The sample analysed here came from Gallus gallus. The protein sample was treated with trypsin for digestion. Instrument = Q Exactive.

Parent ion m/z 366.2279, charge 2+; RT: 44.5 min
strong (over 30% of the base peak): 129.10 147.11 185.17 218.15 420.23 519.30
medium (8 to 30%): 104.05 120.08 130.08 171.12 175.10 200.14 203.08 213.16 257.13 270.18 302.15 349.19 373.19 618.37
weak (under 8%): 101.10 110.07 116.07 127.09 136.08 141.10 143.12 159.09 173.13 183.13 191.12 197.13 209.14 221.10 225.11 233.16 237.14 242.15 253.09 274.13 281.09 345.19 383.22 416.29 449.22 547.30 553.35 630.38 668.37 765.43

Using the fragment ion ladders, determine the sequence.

A neutral mass of 730.441 Da follows from the precursor at m/z 366.2279 with charge 2+.

y ions: C-terminus first, starting mass water plus a proton (19.018):
y1 147.11: +128.09 = K
y2 218.15: +71.04 = A
y3 349.19: +131.04 = M
y4 420.23: +71.04 = A
y5 519.30: +99.07 = V
y6 618.37: +99.07 = V
MH+ minus the last y ion: 113.08 = L/I

Assigned peptide LVVAMAK, theoretical mass 730.441 Da. Caveat: nothing in these steps tells L from I.

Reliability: 98%
Fragment assignments:
104.05  imm. M
129.10  y1-H2O
130.08  y1-NH3
147.11  y1
185.17  a2
200.14  y2-H2O
203.08  int AM
218.15  y2
270.18  int VVA
302.15  int VAM
349.19  y3
373.19  int VAMA
420.23  y4
519.30  y5
618.37  y6